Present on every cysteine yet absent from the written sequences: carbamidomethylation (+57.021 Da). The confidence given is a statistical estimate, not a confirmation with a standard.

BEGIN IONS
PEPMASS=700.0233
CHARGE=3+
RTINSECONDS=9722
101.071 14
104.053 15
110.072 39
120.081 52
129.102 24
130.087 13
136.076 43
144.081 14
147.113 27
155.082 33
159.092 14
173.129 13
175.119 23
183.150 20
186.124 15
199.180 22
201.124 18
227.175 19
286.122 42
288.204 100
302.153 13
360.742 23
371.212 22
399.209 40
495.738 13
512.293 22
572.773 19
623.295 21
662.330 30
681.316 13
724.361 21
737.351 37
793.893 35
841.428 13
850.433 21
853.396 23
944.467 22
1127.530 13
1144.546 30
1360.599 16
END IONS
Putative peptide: IPGMLIIDTPGHESFSN(deam)LR
Conf.: 0.98
Close rivals: -
PTMs: deamidation on N17; Error: -4.0 ppm; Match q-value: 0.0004; Observed mass: 2097.048 Da
Fragment assignments: 175.119 is y1, 288.204 is y2, 724.361 is y6, 853.396 is y7, 495.738 is y8^2, 1144.546 is y10, 572.773 is y10^2, 623.295 is y11^2, 1360.599 is y12, 737.351 is y13^2, 793.893 is y14^2, 850.433 is y15^2, 944.467 is y17^2, 662.330 is y18^3, 399.209 is b4, 512.293 is b5, 1127.530 is y10-NH3, 841.428 is y15-H2O^2, 183.150 is a2, 371.212 is a4, 155.082 is internal PG, 199.180 is internal LI-CO, 227.175 is internal LI, 286.122 is internal PGM, 302.153 is internal GML, 104.053 is M immonium, 110.072 is H immonium, 120.081 is F immonium

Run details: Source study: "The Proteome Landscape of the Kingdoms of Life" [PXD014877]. Sample conditions: organism: Gallus gallus; fraction: high-pH fraction 7. Enzyme used for proteolysis: trypsin. Note that the data were acquired on Q Exactive with HCD fragmentation.